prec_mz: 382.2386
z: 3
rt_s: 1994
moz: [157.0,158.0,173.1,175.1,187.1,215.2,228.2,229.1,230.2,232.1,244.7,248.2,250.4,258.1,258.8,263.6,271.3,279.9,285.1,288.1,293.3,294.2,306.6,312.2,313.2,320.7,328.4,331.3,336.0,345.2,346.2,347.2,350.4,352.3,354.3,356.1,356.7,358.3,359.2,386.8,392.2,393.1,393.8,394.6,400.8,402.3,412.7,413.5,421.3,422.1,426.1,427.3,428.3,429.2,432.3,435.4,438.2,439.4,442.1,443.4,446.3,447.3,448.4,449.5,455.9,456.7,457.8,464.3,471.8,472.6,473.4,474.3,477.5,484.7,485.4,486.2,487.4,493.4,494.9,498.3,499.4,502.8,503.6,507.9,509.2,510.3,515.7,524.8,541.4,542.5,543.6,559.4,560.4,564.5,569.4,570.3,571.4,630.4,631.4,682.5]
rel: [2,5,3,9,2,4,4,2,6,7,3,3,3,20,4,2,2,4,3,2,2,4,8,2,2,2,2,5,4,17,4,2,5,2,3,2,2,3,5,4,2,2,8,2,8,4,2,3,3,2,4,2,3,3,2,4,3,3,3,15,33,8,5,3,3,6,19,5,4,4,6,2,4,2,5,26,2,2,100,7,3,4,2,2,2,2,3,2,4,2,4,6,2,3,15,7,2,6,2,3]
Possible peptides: {"(tmt)-ERALTLGR": "99%"}
Calculated mass: 1143.6927 Da
Precursor mass error: +1.1 ppm
Share of listed intensity explained: 30%
Bonds covered: 7 of 7
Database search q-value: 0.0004
Protein: 50S ribosomal protein L32, chloroplastic (PCAL00307_LOCUS11035, A0A7S3ZVZ5)
Species: Pelagomonas calceolata
Neutral mass: 1143.694 Da
Order not fixed by the main ion series: none
What each peak is:
446.3	y4
486.2	b7++
258.1	b2++
345.2	y3
569.4	b3-NH3
175.1	y1
306.6	y6-H2O++
447.3	y4 M+1
232.1	y2
570.3	b3-NH3 M+1
630.4	y6
559.4	y5
359.2	b1
560.4	y5 M+1
631.4	y6 M+1

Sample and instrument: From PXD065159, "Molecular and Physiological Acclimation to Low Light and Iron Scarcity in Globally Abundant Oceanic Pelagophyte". Material from Pelagomonas calceolata was analysed. Sample conditions: strain: CCMP1756; material: cells; medium: Aquil synthetic seawater; mixed conditions: iron replete, deplete and resupply at high and low light, day and night, plus pooled reference; fraction: 9. Enzyme used for proteolysis: trypsin. Run on LTQ Orbitrap Velos, fragmented with CID. Fragments were measured at unit resolution, so match them within 0.5 m/z.